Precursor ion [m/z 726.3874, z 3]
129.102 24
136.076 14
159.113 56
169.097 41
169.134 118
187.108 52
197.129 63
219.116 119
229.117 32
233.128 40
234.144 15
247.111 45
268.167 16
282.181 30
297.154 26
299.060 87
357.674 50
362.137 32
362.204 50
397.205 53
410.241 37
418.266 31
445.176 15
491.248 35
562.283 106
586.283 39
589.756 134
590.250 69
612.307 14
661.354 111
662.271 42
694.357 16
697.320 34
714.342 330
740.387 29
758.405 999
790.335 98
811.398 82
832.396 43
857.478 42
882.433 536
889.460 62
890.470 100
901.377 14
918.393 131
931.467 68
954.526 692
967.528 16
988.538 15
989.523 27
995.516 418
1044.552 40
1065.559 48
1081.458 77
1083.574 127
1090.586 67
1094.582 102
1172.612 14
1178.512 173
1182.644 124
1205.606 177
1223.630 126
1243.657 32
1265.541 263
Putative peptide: KEQAEQPAIVEPVPVAEAGSK, 99%
Modifications: none
Chemical formula: C95H157N25O33
Calculated monoisotopic mass: 2176.1376 Da
Precursor error: +1.3 ppm
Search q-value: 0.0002
Source protein: Disks large-associated protein 5 (LOC113498094, A0A7E5VZM5)
Neutral mass: 2176.140 Da
Residues whose order the peaks leave open: K1-E5, A18-G19, S20-K21
Fragment ions:
- 234.14: y2
- 362.20: y4
- 491.25: y5
- 562.28: y6
- 661.35: y7
- 758.41: y8
- 857.48: y9
- 954.53: y10
- 1083.57: y11
- 1182.64: y12
- 586.28: b5
- 714.34: b6
- 357.67: b6^2
- 811.40: b7
- 882.43: b8
- 995.52: b9
- 1094.58: b10
- 1223.63: b11
- 129.10: y1-18
- 740.39: y8-18
- 1065.56: y11-18
- 697.32: b6-17
- 1205.61: b11-18
- 967.53: a9
- 169.10: internal-PA
- 169.13: internal-PV-28
- 197.13: internal-PV
- 229.12: internal-VE
- 268.17: internal-PVA
- 282.18: internal-PAI
- 297.15: internal-QPA
- 397.21: internal-PVAE
- 410.24: internal-QPAI

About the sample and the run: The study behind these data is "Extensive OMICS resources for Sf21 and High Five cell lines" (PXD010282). The study covers Spodoptera frugiperda and Trichoplusia ni. Recorded for this sample: strain: High Five; material: cells; extract: tryptic peptides, high pH reversed-phase prefractionated; method: MaxQuant Andromeda peak list, HCD FTMS. The digesting enzyme was trypsin. Fragments with a clear isotope pattern were recalculated as singly charged ions.